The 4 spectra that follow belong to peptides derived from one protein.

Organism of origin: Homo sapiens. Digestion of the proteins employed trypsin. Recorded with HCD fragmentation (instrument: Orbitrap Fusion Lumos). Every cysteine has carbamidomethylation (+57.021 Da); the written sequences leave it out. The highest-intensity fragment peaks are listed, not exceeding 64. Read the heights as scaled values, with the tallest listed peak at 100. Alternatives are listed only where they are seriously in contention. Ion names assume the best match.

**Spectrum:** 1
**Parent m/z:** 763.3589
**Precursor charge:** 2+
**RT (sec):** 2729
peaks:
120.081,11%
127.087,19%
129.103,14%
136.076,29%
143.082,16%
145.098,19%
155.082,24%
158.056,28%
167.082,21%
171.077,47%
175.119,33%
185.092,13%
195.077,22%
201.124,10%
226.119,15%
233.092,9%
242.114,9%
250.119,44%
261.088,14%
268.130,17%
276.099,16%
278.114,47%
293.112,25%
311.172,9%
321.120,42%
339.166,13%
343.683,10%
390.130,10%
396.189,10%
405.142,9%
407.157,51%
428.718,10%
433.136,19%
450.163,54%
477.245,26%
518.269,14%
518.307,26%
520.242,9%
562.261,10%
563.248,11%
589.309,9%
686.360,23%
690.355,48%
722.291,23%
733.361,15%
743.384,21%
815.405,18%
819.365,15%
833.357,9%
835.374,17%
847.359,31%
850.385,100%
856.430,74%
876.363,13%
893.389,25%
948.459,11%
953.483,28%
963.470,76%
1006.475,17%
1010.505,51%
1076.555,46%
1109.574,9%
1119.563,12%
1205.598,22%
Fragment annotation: y4 at 518.307, y6 at 690.355, y7 at 850.385, y8 at 963.470, y9 at 1076.555, y10 at 1205.598, b1 at 158.056, b2 at 321.120, b3 at 450.163, b4 at 563.248, b7 at 893.389, y1-H2O at 129.103, y7-NH3 at 833.357, b3-NH3 at 433.136, b7-NH3 at 876.363, imm Y at 136.076
Likeliest peptide: (carb)-NYELLCGDNTRK (prob. 85%); else other (prob. 15%)

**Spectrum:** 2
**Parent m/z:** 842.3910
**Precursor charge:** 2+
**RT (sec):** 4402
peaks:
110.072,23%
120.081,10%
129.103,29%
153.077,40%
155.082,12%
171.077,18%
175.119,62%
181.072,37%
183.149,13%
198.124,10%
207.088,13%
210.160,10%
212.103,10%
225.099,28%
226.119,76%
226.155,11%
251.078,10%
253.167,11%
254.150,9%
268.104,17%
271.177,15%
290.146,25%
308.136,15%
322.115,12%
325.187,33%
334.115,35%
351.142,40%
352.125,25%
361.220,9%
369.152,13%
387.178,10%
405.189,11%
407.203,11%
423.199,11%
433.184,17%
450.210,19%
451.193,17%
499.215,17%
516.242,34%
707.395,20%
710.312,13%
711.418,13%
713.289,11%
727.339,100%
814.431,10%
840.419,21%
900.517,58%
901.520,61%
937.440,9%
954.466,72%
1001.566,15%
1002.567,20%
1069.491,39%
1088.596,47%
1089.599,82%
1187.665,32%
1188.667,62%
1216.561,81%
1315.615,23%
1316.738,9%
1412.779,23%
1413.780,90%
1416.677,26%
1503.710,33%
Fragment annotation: y1 at 175.119, y2 at 290.146, y4 at 516.242, y6 at 727.339, y7 at 840.419, y8 at 954.466, y9 at 1069.491, y10 at 1216.561, y12 at 1416.677, y13 at 1503.710, b1 at 181.072, b2 at 268.104, b3 at 369.152, y4-NH3 at 499.215, y6-NH3 at 710.312, y8-NH3 at 937.440, b3-H2O at 351.142, b4-H2O at 450.210, a1 at 153.077, int. PN at 212.103, int. NLP at 325.187, imm H at 110.072, imm F at 120.081
Likeliest peptide: (carb)-HSTVFDNLPNPEDR (prob. 90%)

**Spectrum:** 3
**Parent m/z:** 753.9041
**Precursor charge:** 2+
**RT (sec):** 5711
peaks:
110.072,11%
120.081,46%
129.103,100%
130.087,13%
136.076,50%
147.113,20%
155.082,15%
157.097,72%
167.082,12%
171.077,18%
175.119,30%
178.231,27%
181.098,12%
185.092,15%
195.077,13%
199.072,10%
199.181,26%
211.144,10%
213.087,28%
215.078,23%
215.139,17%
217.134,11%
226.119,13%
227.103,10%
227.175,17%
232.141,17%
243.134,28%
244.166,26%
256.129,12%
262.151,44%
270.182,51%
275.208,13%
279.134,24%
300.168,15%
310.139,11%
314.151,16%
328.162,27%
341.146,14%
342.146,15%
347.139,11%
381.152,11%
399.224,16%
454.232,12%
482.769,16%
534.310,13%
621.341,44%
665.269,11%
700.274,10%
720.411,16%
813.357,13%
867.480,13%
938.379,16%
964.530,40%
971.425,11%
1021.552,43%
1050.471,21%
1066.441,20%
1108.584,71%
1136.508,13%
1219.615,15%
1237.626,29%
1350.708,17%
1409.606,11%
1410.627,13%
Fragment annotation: y1 at 147.113, y2 at 275.208, y4 at 534.310, y5 at 621.341, y6 at 720.411, y7 at 867.480, y8 at 964.530, y8++ at 482.769, y9 at 1021.552, y10 at 1108.584, y11 at 1237.626, y12 at 1350.708, b1 at 157.097, b2 at 270.182, b3 at 399.224, y1-NH3 at 130.087, y11-H2O at 1219.615, a1 at 129.103, int. GP at 155.082, int. LE-CO at 215.139, int. LE at 243.134, int. VSC at 347.139, imm F at 120.081
Likeliest peptide: (carb)-ILESGPFVSCVKK (prob. 90%)

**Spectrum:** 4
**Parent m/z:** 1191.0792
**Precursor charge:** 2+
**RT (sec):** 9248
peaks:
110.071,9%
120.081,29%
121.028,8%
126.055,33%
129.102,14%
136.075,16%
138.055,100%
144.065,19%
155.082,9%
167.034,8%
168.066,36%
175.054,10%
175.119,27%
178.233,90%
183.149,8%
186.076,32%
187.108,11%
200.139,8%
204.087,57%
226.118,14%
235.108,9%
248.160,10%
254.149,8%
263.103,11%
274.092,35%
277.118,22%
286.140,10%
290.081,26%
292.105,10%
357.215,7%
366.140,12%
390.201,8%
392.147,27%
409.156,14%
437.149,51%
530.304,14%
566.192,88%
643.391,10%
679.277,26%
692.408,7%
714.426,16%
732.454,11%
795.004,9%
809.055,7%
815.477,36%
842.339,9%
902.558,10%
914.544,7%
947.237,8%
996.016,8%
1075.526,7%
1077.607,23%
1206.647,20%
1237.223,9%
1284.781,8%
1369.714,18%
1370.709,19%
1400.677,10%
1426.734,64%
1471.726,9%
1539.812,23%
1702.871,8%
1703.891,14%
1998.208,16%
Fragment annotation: y1 at 175.119, y4 at 530.304, y5 at 643.391, y6 at 714.426, y7 at 815.477, y8 at 914.544, y9 at 1077.607, y10 at 1206.647, y11 at 1369.714, y12 at 1426.734, y13 at 1539.812, y14 at 1702.871, b1 at 175.054, b2 at 290.081, b3 at 437.149, b4 at 566.192, b5 at 679.277, b6 at 842.339, a3 at 409.156, int. DF-CO at 235.108, int. DF at 263.103, int. FE at 277.118, int. FEL at 390.201, int. DFE at 392.147, imm F at 120.081, imm Y at 136.075, y11 iso1 at 1370.709
Likeliest peptide: (carb)-MDFELYLGYEYVTALQNLR (prob. 90%)

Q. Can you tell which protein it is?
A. Serotransferrin (TF, Q29443, Bos taurus).

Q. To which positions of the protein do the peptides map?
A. ILESGPFVSCVKK (48-60), HSTVFDNLPNPEDR (230-243), NYELLCGDNTRK (245-256), MDFELYLGYEYVTALQNLR (332-350).

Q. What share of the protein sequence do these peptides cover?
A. 58 of 704 residues, which is 8%.